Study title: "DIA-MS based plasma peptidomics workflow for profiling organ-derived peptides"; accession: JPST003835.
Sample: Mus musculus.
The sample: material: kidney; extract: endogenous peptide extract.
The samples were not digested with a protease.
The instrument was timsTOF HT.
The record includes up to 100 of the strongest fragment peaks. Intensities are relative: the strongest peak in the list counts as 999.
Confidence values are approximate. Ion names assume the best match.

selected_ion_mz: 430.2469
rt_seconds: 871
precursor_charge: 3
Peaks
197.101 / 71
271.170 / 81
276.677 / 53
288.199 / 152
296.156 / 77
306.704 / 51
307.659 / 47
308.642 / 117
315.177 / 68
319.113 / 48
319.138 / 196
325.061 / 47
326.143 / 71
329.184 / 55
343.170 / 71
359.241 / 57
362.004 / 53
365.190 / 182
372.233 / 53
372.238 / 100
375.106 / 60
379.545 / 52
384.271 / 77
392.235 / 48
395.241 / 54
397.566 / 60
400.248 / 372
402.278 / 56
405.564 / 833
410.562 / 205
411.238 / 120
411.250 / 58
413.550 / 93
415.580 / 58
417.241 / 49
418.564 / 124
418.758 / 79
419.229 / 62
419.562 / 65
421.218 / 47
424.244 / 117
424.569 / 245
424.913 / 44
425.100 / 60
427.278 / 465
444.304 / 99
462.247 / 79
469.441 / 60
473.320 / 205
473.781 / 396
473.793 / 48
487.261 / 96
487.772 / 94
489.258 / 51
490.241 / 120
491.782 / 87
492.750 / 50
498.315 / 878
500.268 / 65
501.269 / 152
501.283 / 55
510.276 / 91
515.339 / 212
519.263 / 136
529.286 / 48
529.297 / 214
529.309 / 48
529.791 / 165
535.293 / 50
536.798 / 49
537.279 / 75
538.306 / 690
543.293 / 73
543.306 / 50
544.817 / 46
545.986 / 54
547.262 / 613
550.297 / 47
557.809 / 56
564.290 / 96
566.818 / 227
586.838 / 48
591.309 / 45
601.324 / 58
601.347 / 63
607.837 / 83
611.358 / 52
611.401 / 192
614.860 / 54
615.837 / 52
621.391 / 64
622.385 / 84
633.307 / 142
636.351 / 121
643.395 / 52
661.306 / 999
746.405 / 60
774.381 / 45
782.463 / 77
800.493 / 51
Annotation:
197.101  b2-NH3
288.199  y2
315.177  a3
319.138  internal-FGN
326.143  b3-NH3
343.170  b3
400.248  y7 2+
411.238  y10 3+
424.244  precursor-H2O 3+
424.569  precursor-NH3 3+
427.278  y3-NH3
444.304  y3
462.247  a4
473.781  y8 2+
490.241  b4
492.750  b9-NH3 2+
498.315  y4-NH3
501.269  b9 2+
515.339  y4
519.263  a5
529.297  y9-H2O 2+
529.791  y9-NH3 2+
538.306  y9 2+
547.262  b5
557.809  b10 2+
607.837  y10-NH3 2+
611.401  y5-NH3
633.307  a6
661.306  b6
774.381  b7
782.463  y7-NH3
First choice: GREFGNLARIR - high
Mods: none
Chemical formula: C55H93N21O15
Calculated monoisotopic mass: 1287.7160 Da
Intensity explained: 56%
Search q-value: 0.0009
From protein: Cytochrome b-c1 complex subunit 8 (Uqcrq, Q9CQ69)
Residues: 2-12
Measured neutral mass: 1287.719 Da
Order taken from the database: none